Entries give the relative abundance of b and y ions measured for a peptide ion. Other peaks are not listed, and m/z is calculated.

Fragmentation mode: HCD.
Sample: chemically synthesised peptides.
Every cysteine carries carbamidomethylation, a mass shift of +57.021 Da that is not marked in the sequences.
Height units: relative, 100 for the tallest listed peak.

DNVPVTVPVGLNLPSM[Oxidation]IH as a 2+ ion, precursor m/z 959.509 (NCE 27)
- 156.0768 6 = y1
- 230.0771 27 = b2
- 269.1608 2 = y2
- 329.1456 17 = b3
- 426.1983 2 = b4
- 525.2667 5 = b5
- 597.3210 9 = y11 2+
- 600.2810 23 = y5
- 626.3144 10 = b6
- 646.8552 2 = y12 2+
- 697.3790 6 = y13 2+
- 713.3651 4 = y6
- 725.3828 23 = b7
- 795.4396 46 = y15 2+
- 827.4080 6 = y7
- 844.9738 3 = y16 2+
- 921.5040 1 = b9
- 940.4921 2 = y8
- 997.5135 8 = y9
- 1096.5819 3 = y10
- 1193.6348 100 = y11
- 1292.7031 5 = y12
- 1393.7509 7 = y13
- 1589.8719 2 = y15

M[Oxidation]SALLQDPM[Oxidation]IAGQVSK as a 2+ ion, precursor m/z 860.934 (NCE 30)
- 147.1128 12 = y1
- 234.1448 21 = y2
- 235.0747 100 = b2
- 306.1118 93 = b3
- 333.2133 8 = y3
- 419.1959 56 = b4
- 518.2933 25 = y5
- 532.2800 9 = b5
- 589.3304 39 = y6
- 946.5026 94 = y9
- 1061.5295 46 = y10
- 1189.5881 34 = y11
- 1302.6722 32 = y12

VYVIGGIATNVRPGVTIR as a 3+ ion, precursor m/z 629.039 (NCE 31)
- 175.1190 5 = y1
- 263.1390 48 = b2
- 288.2030 1 = y2
- 362.2074 17 = b3
- 506.3065 1 = y9 2+
- 532.3130 1 = b5
- 556.8304 2 = y10 2+
- 592.3489 8 = y11 2+
- 642.3933 4 = y6
- 648.8909 4 = y12 2+
- 677.4017 18 = y13 2+
- 705.9124 100 = y14 2+
- 762.4545 77 = y15 2+
- 811.9886 56 = y16 2+
- 893.5203 7 = y17 2+

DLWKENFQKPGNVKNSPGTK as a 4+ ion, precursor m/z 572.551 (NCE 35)
- 147.1128 100 = y1
- 229.1183 35 = b2
- 245.1370 2 = y5 2+
- 248.1605 10 = y2
- 305.1819 8 = y3
- 366.2060 6 = y7 2+
- 366.8683 2 = y11 3+
- 402.2347 35 = y4
- 415.1976 5 = b3
- 472.7616 6 = y9 2+
- 489.2667 15 = y5
- 501.2724 11 = y10 2+
- 501.2756 11 = y14 3+
- 539.2899 3 = y15 3+
- 543.2925 6 = b4
- 549.7988 54 = y11 2+
- 582.3041 5 = y16 3+
- 600.3127 4 = b15 3+
- 603.3097 27 = y6
- 613.8462 16 = y12 2+
- 625.0024 23 = y17 3+
- 672.3408 12 = b11 2+
- 687.0288 15 = y18 3+
- 731.4046 10 = y7
- 751.4097 7 = y14 2+
- 786.3781 5 = b6
- 872.9525 9 = y16 2+
- 944.5160 3 = y9
- 1098.5902 11 = y11

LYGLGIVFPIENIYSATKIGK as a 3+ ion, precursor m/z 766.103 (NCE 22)
- 277.1547 35 = b2
- 334.1761 30 = b3
- 447.2602 21 = b4
- 504.2816 10 = b5
- 617.3657 17 = b6
- 704.4301 6 = y7
- 716.4341 9 = b7
- 717.4036 22 = y13 2+
- 790.9377 44 = y14 2+
- 840.4720 74 = y15 2+
- 863.5026 4 = b8
- 867.4935 5 = y8
- 897.0140 21 = y16 2+
- 925.5247 100 = y17 2+
- 982.0668 12 = y18 2+
- 1010.5775 90 = y19 2+
- 1092.1091 8 = y20 2+
- 1433.7998 4 = y13

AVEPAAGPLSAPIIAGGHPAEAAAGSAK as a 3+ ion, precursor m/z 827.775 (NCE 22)
- 147.1128 1 = y1
- 171.1128 16 = b2
- 218.1499 1 = y2
- 300.1554 12 = b3
- 362.2034 1 = y4
- 397.2082 2 = b4
- 468.2453 8 = b5
- 505.2567 1 = y11 2+
- 533.7675 1 = y12 2+
- 539.2824 33 = b6
- 596.3038 19 = b7
- 597.7968 2 = y14 2+
- 759.4072 14 = y17 2+
- 794.9257 11 = y18 2+
- 805.4385 1 = b18 2+
- 806.4407 2 = b9
- 838.4418 15 = y19 2+
- 872.4472 6 = y10
- 893.4727 2 = b10
- 894.9838 2 = y20 2+
- 943.5101 62 = y21 2+
- 964.5098 1 = b11
- 972.0209 100 = y22 2+
- 1007.5394 27 = y23 2+
- 1043.0580 6 = y24 2+
- 1066.5276 1 = y12
- 1091.5844 47 = y25 2+
- 1123.5491 3 = y13
- 1156.1057 3 = y26 2+
- 1194.5862 2 = y14
- 1307.6703 1 = y15
- 1517.8070 4 = y17

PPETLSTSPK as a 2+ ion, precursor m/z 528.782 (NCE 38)
- 147.1128 77 = y1
- 195.1128 20 = b2
- 244.1656 100 = y2
- 324.1554 12 = b3
- 480.2558 58 = y9 2+
- 519.2773 34 = y5
- 538.2871 15 = b5
- 625.3192 17 = b6
- 726.3668 14 = b7
- 733.4091 43 = y7
- 862.4517 31 = y8
- 959.5044 67 = y9

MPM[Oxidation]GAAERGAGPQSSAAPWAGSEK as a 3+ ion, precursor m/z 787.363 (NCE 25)
- 147.1128 10 = y1
- 229.1005 8 = b2
- 276.1554 7 = y2
- 376.1359 13 = b3
- 387.6927 7 = y7 2+
- 420.2089 20 = y4
- 433.1574 6 = b4
- 491.2460 12 = y5
- 504.1945 11 = b5
- 635.7870 24 = b13 2+
- 658.3175 22 = y13 2+
- 679.3030 12 = b14 2+
- 686.8282 10 = y14 2+
- 722.3468 25 = y15 2+
- 722.8190 9 = b15 2+
- 758.3376 28 = b16 2+
- 774.3781 67 = y7
- 793.8561 31 = b17 2+
- 845.4152 30 = y8
- 893.4294 10 = y18 2+
- 916.4523 19 = y9
- 928.9479 40 = y19 2+
- 935.4222 8 = b19 2+
- 964.4665 16 = y20 2+
- 970.9407 8 = b20 2+
- 988.4339 9 = b10
- 992.9772 100 = y21 2+
- 1003.4843 14 = y10
- 1066.4949 40 = y22 2+
- 1090.5164 20 = y11
- 1115.0212 19 = y23 2+

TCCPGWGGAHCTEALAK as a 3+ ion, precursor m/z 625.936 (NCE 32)
- 147.1128 23 = y1
- 218.1499 31 = y2
- 262.0856 67 = b2
- 331.2340 10 = y3
- 402.2711 10 = y4
- 422.1162 11 = b3
- 465.2291 5 = y8 2+
- 529.2584 4 = y10 2+
- 531.3137 2 = y5
- 557.7691 17 = y11 2+
- 632.3614 6 = y6
- 650.8088 13 = y12 2+
- 679.3195 21 = y13 2+
- 727.8459 100 = y14 2+
- 792.3920 12 = y7
- 807.8612 21 = y15 2+
- 929.4509 10 = y8
- 1000.4880 2 = y9
- 1057.5095 7 = y10
- 1114.5310 17 = y11
- 1300.6102 1 = y12

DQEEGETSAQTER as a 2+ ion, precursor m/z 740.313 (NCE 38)
- 175.1190 29 = y1
- 244.0928 100 = b2
- 304.1616 7 = y2
- 373.1354 30 = b3
- 405.2092 16 = y3
- 533.2678 19 = y4
- 604.3049 21 = y5
- 691.3369 31 = y6
- 792.3846 49 = y7
- 921.4272 20 = y8
- 978.4487 84 = y9
- 1107.4912 49 = y10
- 1236.5338 33 = y11